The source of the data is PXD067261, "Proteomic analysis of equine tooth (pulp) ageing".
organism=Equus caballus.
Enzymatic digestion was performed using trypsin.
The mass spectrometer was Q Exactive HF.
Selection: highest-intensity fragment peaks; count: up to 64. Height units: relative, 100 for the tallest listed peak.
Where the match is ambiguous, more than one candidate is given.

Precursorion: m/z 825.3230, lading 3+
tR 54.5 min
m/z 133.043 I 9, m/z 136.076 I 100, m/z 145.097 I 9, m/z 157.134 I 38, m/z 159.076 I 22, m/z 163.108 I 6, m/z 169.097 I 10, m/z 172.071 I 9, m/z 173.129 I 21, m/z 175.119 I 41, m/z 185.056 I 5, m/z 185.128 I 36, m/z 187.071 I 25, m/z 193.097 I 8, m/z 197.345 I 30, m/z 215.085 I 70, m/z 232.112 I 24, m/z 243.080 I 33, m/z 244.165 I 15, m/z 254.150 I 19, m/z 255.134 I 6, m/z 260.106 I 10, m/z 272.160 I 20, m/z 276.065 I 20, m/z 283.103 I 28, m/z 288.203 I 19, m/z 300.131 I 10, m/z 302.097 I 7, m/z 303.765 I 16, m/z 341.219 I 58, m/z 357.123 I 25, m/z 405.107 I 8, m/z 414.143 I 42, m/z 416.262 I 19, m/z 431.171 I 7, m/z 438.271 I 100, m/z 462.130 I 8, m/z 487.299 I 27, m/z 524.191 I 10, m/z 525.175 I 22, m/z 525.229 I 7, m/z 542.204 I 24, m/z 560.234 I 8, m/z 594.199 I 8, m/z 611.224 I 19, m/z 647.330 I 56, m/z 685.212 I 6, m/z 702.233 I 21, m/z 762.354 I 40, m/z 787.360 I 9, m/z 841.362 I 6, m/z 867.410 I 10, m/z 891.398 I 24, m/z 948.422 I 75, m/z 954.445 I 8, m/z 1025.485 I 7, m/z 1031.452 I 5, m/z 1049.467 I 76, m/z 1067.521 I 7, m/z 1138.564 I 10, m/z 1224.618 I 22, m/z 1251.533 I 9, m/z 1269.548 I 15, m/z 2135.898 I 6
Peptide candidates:
- C[Pyro-carbamidomethyl]VNGQC[Carbamidomethyl]VC[Carbamidomethyl]DEGYTGEDC[Carbamidomethyl]AQLR | medium
Precursor neutral mass: 2472.947 Da
Fragment assignments:
133.043: immonium C(cam)
136.076: immonium Y
159.076: TG internal
172.071: NG internal
175.119: y1+
187.071: EG internal
215.085: a2+
232.112: C[Carbamidomethyl]V-CO internal
243.080: b2+
260.106: C[Carbamidomethyl]V internal
276.065: C[Carbamidomethyl]D internal
288.203: y2+
300.131: NGQ internal
302.097: DEG internal
357.123: b3+
405.107: C[Carbamidomethyl]DE internal
414.143: b4+
416.262: y3+
462.130: C[Carbamidomethyl]DEG internal
487.299: y4+
524.191: b5-H2O+
525.175: b5-NH3+
542.204: b5+
647.330: y5+
685.212: b6-NH3+
702.233: b6+
762.354: y6+
891.398: y7+
948.422: y8+
1031.452: y9-H2O+
1049.467: y9+
1251.533: y11-H2O+
1269.548: y11+